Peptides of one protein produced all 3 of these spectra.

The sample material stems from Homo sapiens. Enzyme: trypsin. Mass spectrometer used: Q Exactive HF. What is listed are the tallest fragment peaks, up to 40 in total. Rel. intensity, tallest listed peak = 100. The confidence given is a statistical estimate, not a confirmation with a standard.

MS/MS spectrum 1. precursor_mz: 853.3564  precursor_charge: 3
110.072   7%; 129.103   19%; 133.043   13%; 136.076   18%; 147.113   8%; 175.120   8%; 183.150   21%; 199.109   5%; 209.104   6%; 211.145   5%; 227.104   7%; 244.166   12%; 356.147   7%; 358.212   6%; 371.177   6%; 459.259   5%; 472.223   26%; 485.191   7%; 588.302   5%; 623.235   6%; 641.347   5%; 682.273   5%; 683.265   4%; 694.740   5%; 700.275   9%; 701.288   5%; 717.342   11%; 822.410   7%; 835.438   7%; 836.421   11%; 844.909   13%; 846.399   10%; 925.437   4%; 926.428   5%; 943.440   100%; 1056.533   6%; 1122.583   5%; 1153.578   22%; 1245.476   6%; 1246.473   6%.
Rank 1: SDKM(ox)M(ox)NNNYDC(cam)PLPEEETNPK
Assignment confidence: very high, 99%
Peak annotations:
ion	m/z
y8	943.440
y8^2+	472.223
y10	1153.578
int. PL-CO	183.150
y1-H2O	129.103
Imm-Y	136.076
Imm-C(cam)	133.043
y2	244.166
y6	717.342
y7	846.399
y1	147.113
int. PEEE	485.191
int. PE	227.104
int. PEE	356.147
y3	358.212
y9	1056.533
b10^2+	623.235
int. C(cam)PL	371.177
y5	588.302
int. PL	211.145
int. PE-CO	199.109
y4	459.259
b11-NH3^2+	694.740
y8-NH3	926.428
y8-H2O	925.437

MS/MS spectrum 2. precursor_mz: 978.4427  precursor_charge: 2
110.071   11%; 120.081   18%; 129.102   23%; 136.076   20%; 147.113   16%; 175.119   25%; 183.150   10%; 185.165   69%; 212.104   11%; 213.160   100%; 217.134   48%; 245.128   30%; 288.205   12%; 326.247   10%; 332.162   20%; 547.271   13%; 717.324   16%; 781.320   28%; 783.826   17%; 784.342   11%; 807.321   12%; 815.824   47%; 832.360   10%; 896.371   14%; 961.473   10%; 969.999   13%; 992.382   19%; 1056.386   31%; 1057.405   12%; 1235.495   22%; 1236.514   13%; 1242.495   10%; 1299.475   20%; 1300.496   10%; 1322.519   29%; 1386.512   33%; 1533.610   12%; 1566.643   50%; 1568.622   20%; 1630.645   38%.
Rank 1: VIIPFSGWC(cam)DGNSNM(ox)SR
Assignment confidence: very high, 99%
Peak annotations:
ion	m/z
b2	213.160
a2	185.165
y14-CH4SO	1566.643
y14^2+	815.824
y14	1630.645
y12	1386.512
y9	1056.386
y2-NH3	245.128
y12-CH4SO	1322.519
y7	781.320
y1	175.119
y11-CH4SO	1235.495
y11	1299.475
int. PFS	332.162
y9-CH4SO	992.382
Imm-F	120.081
y14-CH4SO^2+	783.826
y7-CH4SO	717.324
y14-NH3^2+	807.321
y13	1533.610
b3	326.247
y8-CH4SO	832.360

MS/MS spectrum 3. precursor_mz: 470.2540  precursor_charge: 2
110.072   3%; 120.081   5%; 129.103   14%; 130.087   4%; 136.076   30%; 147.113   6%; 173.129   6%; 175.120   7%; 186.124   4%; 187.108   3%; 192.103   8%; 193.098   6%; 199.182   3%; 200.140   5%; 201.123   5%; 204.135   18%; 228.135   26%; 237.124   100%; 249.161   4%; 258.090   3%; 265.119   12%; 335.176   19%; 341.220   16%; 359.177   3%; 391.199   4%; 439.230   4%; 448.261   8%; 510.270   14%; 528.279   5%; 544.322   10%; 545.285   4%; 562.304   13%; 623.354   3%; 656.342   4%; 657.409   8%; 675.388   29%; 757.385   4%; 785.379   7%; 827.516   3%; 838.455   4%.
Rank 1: TYLNLMGK
Assignment confidence: very high, 99%
Peak annotations:
ion	m/z
a2	237.124
Imm-Y	136.076
y6	675.388
int. LN	228.135
y3	335.176
y2	204.135
int. LNL	341.220
y1-H2O	129.103
y5	562.304
b2	265.119
y4	448.261
y1	147.113
int. LN-CO	200.140
y7	838.455
y1-NH3	130.087
int. YLN	391.199
y2-H2O	186.124
y2-NH3	187.108
int. NLM	359.177

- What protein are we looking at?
  Plakophilin-1 (PKP1, Q13835).

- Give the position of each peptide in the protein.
  VIIPFSGWCDGNSNMSR (379-395), SDKMMNNNYDCPLPEEETNPK (518-538), TYLNLMGK (551-558).

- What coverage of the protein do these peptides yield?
  Coverage 6% (46/747 residues).